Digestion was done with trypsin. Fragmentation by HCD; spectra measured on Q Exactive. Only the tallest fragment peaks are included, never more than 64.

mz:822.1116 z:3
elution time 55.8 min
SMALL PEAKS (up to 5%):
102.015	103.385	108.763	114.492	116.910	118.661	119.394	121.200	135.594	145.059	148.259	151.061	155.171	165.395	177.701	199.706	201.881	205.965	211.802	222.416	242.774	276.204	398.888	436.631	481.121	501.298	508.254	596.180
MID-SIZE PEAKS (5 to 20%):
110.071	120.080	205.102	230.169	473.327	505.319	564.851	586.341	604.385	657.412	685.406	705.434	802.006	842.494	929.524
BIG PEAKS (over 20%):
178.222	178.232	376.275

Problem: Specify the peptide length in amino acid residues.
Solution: 17 amino acid residues.

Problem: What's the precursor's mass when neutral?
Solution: 2463.313 Da, obtained as 3 × (m/z − 1.00728).

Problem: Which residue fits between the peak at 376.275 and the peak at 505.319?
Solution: Gap: 129.044 | Match: glutamate (E) | Residue mass: 129.043

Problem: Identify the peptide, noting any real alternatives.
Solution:
#1 (+229.16)-NIEVM(+15.99)NSFELLSHTVEK(+229.16) - 99%

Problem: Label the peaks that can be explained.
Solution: 110.07 [Imm-H] | 120.08 [Imm-F] | 230.17 [whole tag] | 376.28 [y1] | 505.32 [y2] | 586.34 [b3] | 604.39 [y3] | 657.41 [a4] | 685.41 [b4] | 705.43 [y4] | 842.49 [y5] | 929.52 [y6]

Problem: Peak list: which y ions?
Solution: y1, y2, y3, y4, y5 and y6.